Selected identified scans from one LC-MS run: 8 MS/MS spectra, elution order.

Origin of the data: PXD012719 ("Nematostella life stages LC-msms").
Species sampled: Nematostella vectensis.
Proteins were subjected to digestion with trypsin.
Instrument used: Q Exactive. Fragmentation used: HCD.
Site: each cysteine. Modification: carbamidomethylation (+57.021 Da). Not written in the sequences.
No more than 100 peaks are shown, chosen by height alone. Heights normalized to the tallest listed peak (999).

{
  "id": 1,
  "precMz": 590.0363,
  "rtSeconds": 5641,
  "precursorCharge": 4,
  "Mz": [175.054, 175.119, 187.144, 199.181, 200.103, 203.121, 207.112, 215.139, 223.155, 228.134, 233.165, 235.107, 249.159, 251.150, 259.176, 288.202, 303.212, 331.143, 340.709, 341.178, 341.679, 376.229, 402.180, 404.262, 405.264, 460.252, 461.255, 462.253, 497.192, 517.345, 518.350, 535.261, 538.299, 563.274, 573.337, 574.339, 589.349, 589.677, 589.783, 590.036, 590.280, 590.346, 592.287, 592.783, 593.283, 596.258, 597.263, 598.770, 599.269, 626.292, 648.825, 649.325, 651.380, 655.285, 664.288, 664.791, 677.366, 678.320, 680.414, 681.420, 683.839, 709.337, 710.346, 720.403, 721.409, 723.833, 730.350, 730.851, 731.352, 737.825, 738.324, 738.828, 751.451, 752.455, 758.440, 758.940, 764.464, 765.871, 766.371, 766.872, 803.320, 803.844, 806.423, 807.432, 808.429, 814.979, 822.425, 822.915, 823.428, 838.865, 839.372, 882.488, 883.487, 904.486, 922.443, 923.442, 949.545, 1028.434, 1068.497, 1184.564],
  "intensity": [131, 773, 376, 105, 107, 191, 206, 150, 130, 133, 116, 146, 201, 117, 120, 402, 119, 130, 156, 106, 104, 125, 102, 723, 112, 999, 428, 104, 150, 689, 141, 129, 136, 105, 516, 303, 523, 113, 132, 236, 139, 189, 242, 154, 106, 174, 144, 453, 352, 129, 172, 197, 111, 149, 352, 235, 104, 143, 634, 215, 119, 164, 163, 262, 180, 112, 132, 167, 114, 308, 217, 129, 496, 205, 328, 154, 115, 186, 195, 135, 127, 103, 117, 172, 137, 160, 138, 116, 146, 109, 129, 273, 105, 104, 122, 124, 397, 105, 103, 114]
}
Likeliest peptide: ASKEEWEHAQMFMAYLTKR isolated at M+1 (99%)
Fragment annotation: y1 = 175.119, y2 = 303.212, y3 = 404.262, y4 = 517.345, y4^2 = 259.176, y5 = 680.414, y5^2 = 340.709, y6 = 751.451, y6^2 = 376.229, y6^3 = 251.150, y7 = 882.488, b10^2 = 598.770, b11^2 = 664.288, b12^2 = 737.825, b14^2 = 838.865, b11-H2O^2 = 655.285, precursor^4 = 589.783, internal AQM = 331.143, y3 13C = 405.264, y4 13C = 518.350, precursor^4 13C = 590.036, b10^2 13C = 599.269, b11^2 13C = 664.791, y5 13C = 681.420, b12^2 13C = 738.324, b12^2 13C2 = 738.828, y6 13C = 752.455, b14^2 13C = 839.372, y7 13C = 883.487

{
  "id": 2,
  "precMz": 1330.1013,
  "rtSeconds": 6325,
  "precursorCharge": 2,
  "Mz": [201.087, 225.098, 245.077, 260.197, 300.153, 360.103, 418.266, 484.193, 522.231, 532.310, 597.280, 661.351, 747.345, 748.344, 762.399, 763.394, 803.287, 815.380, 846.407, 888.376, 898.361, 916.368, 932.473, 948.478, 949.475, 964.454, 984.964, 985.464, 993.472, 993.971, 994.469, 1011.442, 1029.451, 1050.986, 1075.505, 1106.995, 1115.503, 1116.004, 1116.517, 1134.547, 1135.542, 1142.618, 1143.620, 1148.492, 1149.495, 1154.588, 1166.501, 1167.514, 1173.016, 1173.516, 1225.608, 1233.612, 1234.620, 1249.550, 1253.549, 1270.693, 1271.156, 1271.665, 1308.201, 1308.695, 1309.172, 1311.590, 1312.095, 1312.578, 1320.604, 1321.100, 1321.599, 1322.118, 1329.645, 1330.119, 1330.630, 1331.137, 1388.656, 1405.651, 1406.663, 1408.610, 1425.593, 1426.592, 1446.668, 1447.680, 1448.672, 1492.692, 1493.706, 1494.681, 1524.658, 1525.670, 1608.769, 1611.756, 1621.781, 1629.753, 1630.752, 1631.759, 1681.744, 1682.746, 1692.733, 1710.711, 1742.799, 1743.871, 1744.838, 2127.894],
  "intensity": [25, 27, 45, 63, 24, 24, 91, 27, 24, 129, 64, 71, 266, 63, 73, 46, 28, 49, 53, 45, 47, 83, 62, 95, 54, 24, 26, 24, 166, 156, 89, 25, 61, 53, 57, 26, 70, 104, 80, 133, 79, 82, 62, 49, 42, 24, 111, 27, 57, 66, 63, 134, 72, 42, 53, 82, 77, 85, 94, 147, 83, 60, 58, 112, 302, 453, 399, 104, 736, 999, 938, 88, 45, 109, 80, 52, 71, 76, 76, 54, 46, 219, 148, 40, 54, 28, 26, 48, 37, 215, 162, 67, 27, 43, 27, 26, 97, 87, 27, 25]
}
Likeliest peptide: EAIDEDGWLHSGDVGEWTENGTLK isolated at M+1 (99%)
Fragment annotation: y2 = 260.197, y4 = 418.266, y5 = 532.310, y6 = 661.351, y7 = 762.399, y8 = 948.478, y10 = 1134.547, y11 = 1233.612, y13 = 1405.651, y14 = 1492.692, y15 = 1629.753, y15^2 = 815.380, y18^2 = 993.472, y19^2 = 1050.986, y20^2 = 1115.503, y21^2 = 1173.016, b2 = 201.087, b8 = 916.368, b9 = 1029.451, b10 = 1166.501, b11 = 1253.549, b13 = 1425.593, b14 = 1524.658, b16 = 1710.711, y15-H2O = 1611.756, y18-NH3^2 = 984.964, y20-NH3^2 = 1106.995, b8-H2O = 898.361, b9-H2O = 1011.442, b10-H2O = 1148.492, a8 = 888.376, precursor-H2O^2 = 1320.604, internal HS = 225.098, internal DE = 245.077, internal AID = 300.153, internal DED = 360.103, y8 13C = 949.475, y18-NH3^2 13C = 985.464, y18^2 13C = 993.971, y18^2 13C2 = 994.469, y20^2 13C = 1116.004, y10 13C = 1135.542, b10-H2O 13C = 1149.495, b10 13C = 1167.514, y21^2 13C = 1173.516, y11 13C = 1234.620, precursor-H2O^2 13C = 1321.100, precursor-H2O^2 13C2 = 1321.599, y13 13C = 1406.663, b13 13C = 1426.592, y14 13C = 1493.706, b14 13C = 1525.670, y15 13C = 1630.752, y15 13C2 = 1631.759

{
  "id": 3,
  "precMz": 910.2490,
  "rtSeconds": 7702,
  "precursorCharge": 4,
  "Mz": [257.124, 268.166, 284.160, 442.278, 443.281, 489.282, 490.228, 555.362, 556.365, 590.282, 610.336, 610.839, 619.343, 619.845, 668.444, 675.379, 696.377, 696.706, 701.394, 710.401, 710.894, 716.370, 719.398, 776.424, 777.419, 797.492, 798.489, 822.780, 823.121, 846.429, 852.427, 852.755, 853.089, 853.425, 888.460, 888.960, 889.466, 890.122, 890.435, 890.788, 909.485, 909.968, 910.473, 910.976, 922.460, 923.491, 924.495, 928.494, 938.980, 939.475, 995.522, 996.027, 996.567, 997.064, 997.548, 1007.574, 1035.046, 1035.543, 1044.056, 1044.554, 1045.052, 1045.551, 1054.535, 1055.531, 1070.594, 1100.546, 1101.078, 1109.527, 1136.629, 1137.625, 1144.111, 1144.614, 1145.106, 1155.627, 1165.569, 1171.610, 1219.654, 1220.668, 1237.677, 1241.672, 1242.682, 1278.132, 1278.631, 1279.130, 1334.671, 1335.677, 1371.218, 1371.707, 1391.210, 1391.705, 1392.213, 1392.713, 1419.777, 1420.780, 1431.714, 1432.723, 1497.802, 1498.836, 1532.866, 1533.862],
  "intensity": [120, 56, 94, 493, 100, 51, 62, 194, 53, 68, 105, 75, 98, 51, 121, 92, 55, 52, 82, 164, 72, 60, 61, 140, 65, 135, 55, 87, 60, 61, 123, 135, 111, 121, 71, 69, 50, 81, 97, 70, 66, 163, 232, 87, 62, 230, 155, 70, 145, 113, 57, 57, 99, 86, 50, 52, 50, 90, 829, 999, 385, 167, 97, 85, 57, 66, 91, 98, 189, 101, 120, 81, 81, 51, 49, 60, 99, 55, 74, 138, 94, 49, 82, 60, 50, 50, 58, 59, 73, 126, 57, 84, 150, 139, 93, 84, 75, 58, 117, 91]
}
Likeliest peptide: VLATIATHSLETLSLPLTYDAGKSEEVEILPLGR isolated at M+1 (99%)
Fragment annotation: y4 = 442.278, y5 = 555.362, y6 = 668.444, y7 = 797.492, y11 = 1241.672, y16^2 = 888.460, y17^2 = 938.980, y18^2 = 995.522, y19^2 = 1044.056, y19^3 = 696.377, y21^2 = 1144.111, b10 = 1007.574, b11 = 1136.629, b12 = 1237.677, b12^2 = 619.343, b14^2 = 719.398, b20^2 = 1070.594, b26^2 = 1371.218, y19-H2O^2 = 1035.046, y19-NH3^2 = 1035.543, b12-H2O = 1219.654, b12-H2O^2 = 610.336, b14-H2O = 1419.777, b14-H2O^2 = 710.401, b15-H2O = 1532.866, internal PLG = 268.166, internal PLTYD = 590.282, y4 13C = 443.281, y5 13C = 556.365, b12-H2O^2 13C = 610.839, b12^2 13C = 619.845, y19^3 13C = 696.706, y7 13C = 798.489, y16^2 13C = 888.960, y16^2 13C2 = 889.466, y17^2 13C = 939.475, y18^2 13C = 996.027, y19^2 13C = 1044.554, y19^2 13C2 = 1045.052, y19^2 13C3 = 1045.551, b11 13C = 1137.625, y21^2 13C = 1144.614, b12-H2O 13C = 1220.668, y11 13C = 1242.682, b26^2 13C = 1371.707, b14-H2O 13C = 1420.780, b15-H2O 13C = 1533.862

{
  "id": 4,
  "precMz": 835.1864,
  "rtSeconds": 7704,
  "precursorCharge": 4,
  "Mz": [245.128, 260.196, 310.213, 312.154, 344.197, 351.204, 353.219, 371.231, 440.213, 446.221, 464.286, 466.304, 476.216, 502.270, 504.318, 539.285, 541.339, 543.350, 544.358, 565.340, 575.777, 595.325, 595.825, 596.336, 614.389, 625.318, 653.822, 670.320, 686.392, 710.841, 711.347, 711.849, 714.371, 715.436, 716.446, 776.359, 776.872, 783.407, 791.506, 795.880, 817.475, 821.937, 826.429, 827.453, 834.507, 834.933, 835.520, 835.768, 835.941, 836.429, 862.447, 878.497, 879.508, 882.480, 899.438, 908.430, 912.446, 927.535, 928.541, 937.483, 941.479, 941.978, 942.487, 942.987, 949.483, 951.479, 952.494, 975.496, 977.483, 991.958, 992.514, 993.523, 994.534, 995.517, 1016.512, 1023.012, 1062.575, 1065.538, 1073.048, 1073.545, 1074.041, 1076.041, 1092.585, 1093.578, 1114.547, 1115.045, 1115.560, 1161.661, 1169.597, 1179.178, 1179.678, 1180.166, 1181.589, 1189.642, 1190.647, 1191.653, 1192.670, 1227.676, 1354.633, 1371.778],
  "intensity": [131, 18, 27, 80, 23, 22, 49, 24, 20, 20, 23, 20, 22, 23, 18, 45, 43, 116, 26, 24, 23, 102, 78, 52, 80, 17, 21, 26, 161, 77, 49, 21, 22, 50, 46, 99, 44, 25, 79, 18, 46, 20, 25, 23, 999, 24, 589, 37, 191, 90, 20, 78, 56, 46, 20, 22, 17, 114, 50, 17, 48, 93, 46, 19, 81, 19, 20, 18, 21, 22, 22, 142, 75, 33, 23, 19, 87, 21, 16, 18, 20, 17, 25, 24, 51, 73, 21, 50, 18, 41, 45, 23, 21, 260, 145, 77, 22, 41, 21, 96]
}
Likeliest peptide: FPVPDNLVTWKEPFPNYTPVDYTAPSVLK isolated at M+3 (99%)
Fragment annotation: y2 = 260.196, y5 = 543.350, y6 = 614.389, y7 = 715.436, y8 = 878.497, y9 = 993.523, y10 = 1092.585, y11 = 1189.642, y11^2 = 595.325, b2 = 245.128, b3 = 344.197, b6 = 670.320, b7 = 783.407, b8 = 882.480, b10 = 1169.597, b16^2 = 941.479, b17^2 = 1023.012, internal VPD = 312.154, internal PDNL = 440.213, internal PNYT = 476.216, internal PDNLV = 539.285, y5 13C = 544.358, y11^2 13C = 595.825, y8 13C = 879.508, b16^2 13C = 941.978, b16^2 13C2 = 942.487, b16^2 13C3 = 942.987, y9 13C = 994.534, y11 13C = 1190.647, y11 13C2 = 1191.653

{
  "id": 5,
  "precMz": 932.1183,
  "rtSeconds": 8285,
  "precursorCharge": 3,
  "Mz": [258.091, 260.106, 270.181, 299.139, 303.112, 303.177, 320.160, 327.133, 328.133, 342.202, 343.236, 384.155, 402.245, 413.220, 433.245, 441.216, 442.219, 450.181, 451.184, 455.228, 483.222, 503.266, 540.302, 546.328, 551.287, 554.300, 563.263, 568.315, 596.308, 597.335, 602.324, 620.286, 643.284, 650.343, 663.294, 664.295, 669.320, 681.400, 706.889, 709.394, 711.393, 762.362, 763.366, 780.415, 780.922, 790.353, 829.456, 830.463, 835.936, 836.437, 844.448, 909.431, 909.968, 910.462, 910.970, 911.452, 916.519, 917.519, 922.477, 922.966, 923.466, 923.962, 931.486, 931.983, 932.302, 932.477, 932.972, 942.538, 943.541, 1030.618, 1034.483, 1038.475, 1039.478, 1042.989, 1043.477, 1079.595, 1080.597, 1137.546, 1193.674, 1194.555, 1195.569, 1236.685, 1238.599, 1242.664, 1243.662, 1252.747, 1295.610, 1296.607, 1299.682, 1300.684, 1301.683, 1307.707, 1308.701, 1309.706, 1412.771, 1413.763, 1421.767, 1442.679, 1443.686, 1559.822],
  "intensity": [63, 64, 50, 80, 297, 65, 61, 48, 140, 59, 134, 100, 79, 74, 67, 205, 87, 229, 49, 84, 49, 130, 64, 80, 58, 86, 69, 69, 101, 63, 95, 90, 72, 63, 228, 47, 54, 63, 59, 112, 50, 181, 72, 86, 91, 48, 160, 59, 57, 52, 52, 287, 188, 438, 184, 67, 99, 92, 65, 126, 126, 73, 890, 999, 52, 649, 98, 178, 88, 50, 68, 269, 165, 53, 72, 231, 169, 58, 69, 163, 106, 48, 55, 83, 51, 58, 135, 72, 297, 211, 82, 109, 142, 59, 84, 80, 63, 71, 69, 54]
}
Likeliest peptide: YYGVLLPCNTGLFTGVEFVCCPVK isolated at M+1 (95%)
Fragment annotation: y3 = 343.236, y4 = 503.266, y5 = 663.294, y6 = 762.362, y7 = 909.431, y8 = 1038.475, y9 = 1137.546, y10 = 1194.555, y11 = 1295.610, y12 = 1442.679, y18^2 = 1042.989, b2 = 327.133, b3 = 384.155, b4 = 483.222, b5 = 596.308, b6 = 709.394, b11 = 1238.599, a2 = 299.139, a4 = 455.228, a5 = 568.315, a6 = 681.400, internal GVL = 270.181, internal YGV = 320.160, internal YGVL = 433.245, internal PCNTGL = 643.284, y5 13C = 664.295, y6 13C = 763.366, y8 13C = 1039.478, y10 13C = 1195.569, y11 13C = 1296.607, y12 13C = 1443.686

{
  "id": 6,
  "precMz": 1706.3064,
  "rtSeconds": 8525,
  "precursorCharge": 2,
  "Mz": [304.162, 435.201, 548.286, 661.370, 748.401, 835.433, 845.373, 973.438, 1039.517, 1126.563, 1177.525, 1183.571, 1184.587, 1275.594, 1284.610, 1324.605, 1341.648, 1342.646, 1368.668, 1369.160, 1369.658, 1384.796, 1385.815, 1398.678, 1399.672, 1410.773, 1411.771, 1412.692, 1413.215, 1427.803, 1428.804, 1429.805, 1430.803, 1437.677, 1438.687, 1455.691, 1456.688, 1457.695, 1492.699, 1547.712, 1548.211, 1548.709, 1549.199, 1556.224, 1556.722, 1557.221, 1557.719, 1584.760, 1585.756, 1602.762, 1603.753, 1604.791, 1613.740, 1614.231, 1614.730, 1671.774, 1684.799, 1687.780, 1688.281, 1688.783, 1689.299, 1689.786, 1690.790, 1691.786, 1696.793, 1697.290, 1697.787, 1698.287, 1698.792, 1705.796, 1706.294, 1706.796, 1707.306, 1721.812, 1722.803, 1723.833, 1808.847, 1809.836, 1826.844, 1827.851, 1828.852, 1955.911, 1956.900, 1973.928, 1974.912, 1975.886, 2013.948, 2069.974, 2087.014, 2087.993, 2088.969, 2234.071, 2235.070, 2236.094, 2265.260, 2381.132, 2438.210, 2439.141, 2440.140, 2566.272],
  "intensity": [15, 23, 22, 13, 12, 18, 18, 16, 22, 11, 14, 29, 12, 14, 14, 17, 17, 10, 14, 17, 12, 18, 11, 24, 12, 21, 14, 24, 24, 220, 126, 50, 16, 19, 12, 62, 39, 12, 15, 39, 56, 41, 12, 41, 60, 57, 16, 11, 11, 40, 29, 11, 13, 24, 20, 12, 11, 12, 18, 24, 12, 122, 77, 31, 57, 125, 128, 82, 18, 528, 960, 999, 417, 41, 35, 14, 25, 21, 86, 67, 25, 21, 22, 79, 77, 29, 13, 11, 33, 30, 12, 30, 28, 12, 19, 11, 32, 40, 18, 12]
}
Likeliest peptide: LADQCSGLQGFFIFHSFGGGTGSGFSSLLMER isolated at M+1 (99%)
Fragment annotation: y2 = 304.162, y3 = 435.201, y4 = 548.286, y5 = 661.370, y6 = 748.401, y7 = 835.433, y9 = 1039.517, y10 = 1126.563, y11 = 1183.571, y12 = 1284.610, y13 = 1341.648, y14 = 1398.678, y15 = 1455.691, y16 = 1602.762, y17 = 1689.786, y18 = 1826.844, y19 = 1973.928, y20 = 2087.014, y21 = 2234.071, y22 = 2381.132, y26^2 = 1368.668, y29^2 = 1556.224, y30^2 = 1613.740, b8 = 845.373, b9 = 973.438, b11 = 1177.525, b12 = 1324.605, b13 = 1437.677, b14 = 1584.760, b15 = 1721.812, b16 = 1808.847, b17 = 1955.911, b19 = 2069.974, y17-H2O = 1671.774, y29-NH3^2 = 1547.712, precursor-H2O^2 = 1696.793, precursor^2 = 1705.796, y13 13C = 1342.646, y26^2 13C = 1369.160, y26^2 13C2 = 1369.658, y14 13C = 1399.672, b13 13C = 1438.687, y15 13C = 1456.688, y15 13C2 = 1457.695, y29-NH3^2 13C = 1548.211, y29-NH3^2 13C2 = 1548.709, y29-NH3^2 13C3 = 1549.199, y29^2 13C = 1556.722, y29^2 13C2 = 1557.221, y29^2 13C3 = 1557.719, b14 13C = 1585.756, y16 13C = 1603.753, y30^2 13C = 1614.231, y30^2 13C2 = 1614.730, y17 13C = 1690.790, y17 13C2 = 1691.786, precursor-H2O^2 13C = 1697.290, precursor-H2O^2 13C2 = 1697.787, precursor-H2O^2 13C3 = 1698.287, precursor^2 13C = 1706.294, precursor^2 13C2 = 1706.796, precursor^2 13C3 = 1707.306, b15 13C = 1722.803, b16 13C = 1809.836, y18 13C = 1827.851, y18 13C2 = 1828.852, b17 13C = 1956.900, y21 13C = 2235.070

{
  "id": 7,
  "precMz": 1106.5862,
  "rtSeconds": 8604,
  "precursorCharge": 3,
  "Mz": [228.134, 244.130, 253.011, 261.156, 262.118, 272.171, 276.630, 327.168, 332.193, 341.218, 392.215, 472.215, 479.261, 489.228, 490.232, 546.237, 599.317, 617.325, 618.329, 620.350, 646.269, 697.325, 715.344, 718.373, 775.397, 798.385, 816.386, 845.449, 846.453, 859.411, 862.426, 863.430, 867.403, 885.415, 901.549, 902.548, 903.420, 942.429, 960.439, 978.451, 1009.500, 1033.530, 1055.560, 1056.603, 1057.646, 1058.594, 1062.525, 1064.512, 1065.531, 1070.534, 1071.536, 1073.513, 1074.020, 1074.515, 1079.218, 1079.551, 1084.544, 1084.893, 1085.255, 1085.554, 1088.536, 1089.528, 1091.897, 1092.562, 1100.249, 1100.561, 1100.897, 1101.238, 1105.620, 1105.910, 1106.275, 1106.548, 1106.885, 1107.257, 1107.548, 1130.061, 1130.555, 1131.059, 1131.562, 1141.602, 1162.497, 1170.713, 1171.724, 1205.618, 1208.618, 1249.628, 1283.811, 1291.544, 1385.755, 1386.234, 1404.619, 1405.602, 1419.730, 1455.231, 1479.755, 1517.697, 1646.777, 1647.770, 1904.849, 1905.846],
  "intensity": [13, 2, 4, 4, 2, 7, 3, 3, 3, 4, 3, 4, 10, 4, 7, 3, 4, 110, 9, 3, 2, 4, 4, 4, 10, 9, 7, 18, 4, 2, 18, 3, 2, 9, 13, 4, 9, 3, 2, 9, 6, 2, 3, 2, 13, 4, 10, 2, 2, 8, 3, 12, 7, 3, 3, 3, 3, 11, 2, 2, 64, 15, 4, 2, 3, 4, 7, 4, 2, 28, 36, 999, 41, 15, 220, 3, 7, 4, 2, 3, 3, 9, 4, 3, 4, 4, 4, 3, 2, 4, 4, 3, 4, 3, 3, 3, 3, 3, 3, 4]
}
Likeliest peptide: RMEETGTELDELLEEEKLIGVPLLVFANK isolated at M+2 (99%)
Fragment annotation: y2 = 261.156, y3 = 332.193, y4 = 479.261, y8 = 901.549, y10 = 1057.646, y11 = 1170.713, y12 = 1283.811, y25^2 = 1385.755, b4 = 546.237, b10 = 1162.497, b11 = 1291.544, b11^2 = 646.269, b12 = 1404.619, b13 = 1517.697, b14 = 1646.777, b16 = 1904.849, b18^2 = 1073.513, b19^2 = 1130.061, y2-NH3 = 244.130, b18-H2O^2 = 1064.512, precursor-NH3^3 = 1100.249, precursor^3 = 1105.910, y8 13C = 902.548, b18^2 13C = 1074.020, b18^2 13C2 = 1074.515, b19^2 13C = 1130.555, b19^2 13C2 = 1131.059, b19^2 13C3 = 1131.562, y11 13C = 1171.724, b14 13C = 1647.770, b16 13C = 1905.846

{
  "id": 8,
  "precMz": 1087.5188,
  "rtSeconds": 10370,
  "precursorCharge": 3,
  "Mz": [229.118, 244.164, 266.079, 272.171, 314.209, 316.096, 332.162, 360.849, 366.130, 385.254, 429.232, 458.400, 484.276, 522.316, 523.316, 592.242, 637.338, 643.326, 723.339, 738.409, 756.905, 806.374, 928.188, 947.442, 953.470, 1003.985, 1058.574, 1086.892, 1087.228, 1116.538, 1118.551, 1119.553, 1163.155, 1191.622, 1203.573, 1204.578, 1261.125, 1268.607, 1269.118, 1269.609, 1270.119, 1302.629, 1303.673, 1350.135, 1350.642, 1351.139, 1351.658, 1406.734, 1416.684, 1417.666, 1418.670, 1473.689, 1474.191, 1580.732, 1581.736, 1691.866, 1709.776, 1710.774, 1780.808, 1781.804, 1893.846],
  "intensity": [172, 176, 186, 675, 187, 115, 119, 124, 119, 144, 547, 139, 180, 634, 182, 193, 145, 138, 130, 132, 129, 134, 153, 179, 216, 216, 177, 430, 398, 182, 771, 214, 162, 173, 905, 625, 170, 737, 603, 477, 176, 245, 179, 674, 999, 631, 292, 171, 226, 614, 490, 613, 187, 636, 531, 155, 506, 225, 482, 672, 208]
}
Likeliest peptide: SLIDMYSDVLDLLAEYDVSYNTTDHLPR isolated at M+2 (99%)
Fragment annotation: y2 = 272.171, y3 = 385.254, y4 = 522.316, y5 = 637.338, y8 = 953.470, y9 = 1116.538, y10 = 1203.573, y11 = 1302.629, y12 = 1417.666, y13 = 1580.732, y14 = 1709.776, y15 = 1780.808, y16^2 = 947.442, y17^2 = 1003.985, y22^2 = 1268.607, y23^2 = 1350.135, b3 = 314.209, b4 = 429.232, b6 = 723.339, internal ID = 229.118, internal YSD = 366.130, y4 13C = 523.316, y10 13C = 1204.578, y22^2 13C = 1269.118, y22^2 13C2 = 1269.609, y22^2 13C3 = 1270.119, y23^2 13C = 1350.642, y23^2 13C2 = 1351.139, y12 13C = 1418.670, y13 13C = 1581.736, y14 13C = 1710.774, y15 13C = 1781.804